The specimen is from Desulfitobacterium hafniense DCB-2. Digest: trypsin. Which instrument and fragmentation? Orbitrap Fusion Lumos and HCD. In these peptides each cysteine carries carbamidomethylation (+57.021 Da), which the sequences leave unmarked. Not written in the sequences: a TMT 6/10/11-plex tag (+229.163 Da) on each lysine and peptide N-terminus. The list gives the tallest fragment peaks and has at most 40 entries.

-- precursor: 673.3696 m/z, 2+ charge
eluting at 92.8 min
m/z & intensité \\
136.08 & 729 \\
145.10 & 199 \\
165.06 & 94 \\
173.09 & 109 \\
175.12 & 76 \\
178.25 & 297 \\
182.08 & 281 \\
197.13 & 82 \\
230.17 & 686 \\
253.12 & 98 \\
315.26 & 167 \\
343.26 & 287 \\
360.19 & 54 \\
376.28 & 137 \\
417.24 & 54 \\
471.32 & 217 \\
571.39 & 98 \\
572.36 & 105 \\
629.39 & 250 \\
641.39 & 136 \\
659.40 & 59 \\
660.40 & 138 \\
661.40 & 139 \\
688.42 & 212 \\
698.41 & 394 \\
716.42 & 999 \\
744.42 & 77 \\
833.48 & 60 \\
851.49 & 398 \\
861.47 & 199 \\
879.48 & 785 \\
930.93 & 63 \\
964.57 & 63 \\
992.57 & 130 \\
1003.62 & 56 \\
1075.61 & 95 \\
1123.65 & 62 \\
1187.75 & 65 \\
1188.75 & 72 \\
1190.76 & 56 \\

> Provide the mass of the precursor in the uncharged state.
Result 1344.725 Da; calc: (m/z − 1.00728) × 2.

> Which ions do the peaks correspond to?
136.08,imm. Y
145.10,int TA-CO
173.09,int TA
182.08,y_1
230.17,cleaved tag
253.12,y_2
315.26,a_1
343.26,b_1
471.32,b_2
572.36,b_3
629.39,b_4
688.42,a_5
698.41,b_5-H2O
716.42,b_5
851.49,a_6
861.47,b_6-H2O
879.48,b_6
964.57,a_7
992.57,b_7
1075.61,b_8-H2O

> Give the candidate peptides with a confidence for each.
IQTGSYITAY
Confidence in the match: very high

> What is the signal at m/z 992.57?
The peak at m/z 992.57 is the ion b_7, which here means the first 7 residues (IQTGSYI), charge 1+.

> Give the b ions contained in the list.
b1, b2, b3, b4, b5, b6 and b7.